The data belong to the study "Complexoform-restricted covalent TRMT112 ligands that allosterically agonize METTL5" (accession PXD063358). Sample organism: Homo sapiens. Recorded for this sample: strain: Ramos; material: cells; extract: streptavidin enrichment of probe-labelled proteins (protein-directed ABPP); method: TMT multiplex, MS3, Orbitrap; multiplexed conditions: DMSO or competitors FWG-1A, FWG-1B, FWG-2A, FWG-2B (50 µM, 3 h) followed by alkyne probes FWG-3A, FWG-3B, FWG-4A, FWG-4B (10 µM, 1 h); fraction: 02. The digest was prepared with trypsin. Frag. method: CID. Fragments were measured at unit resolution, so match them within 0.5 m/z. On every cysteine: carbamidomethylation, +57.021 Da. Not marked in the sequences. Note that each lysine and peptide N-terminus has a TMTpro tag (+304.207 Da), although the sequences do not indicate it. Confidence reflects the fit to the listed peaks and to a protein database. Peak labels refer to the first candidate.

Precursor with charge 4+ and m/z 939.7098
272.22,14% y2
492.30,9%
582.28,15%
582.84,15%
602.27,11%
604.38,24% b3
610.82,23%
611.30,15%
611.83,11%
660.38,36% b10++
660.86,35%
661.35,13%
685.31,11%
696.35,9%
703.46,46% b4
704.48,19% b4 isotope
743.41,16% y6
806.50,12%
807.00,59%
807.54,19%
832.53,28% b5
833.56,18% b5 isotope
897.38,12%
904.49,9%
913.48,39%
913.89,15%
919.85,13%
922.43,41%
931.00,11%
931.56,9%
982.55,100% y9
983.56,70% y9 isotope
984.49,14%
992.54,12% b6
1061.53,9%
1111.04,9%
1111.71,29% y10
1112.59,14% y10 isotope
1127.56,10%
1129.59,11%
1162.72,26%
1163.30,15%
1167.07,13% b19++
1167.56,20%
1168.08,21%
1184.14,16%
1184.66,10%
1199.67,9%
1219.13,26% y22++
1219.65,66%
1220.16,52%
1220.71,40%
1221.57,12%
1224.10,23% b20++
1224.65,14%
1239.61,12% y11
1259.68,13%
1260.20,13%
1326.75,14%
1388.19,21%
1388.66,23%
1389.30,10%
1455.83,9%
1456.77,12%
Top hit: EGIVECNGGVAEEDEVEVILAQEPAADQEVPR
Probability: 0.90
Modifications: only the fixed ones
Formula: C152[13C]7H256N40[15N]2O60S
Calculated monoisotopic mass: 3754.8168 Da
Error: -1.8 ppm
Matched intensity: 36%
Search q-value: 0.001
Protein's organism: Homo sapiens
Order not fixed by the main ion series: E1-I3, N7-V10, A11-I19, P24-A26, D27-V30, P31-R32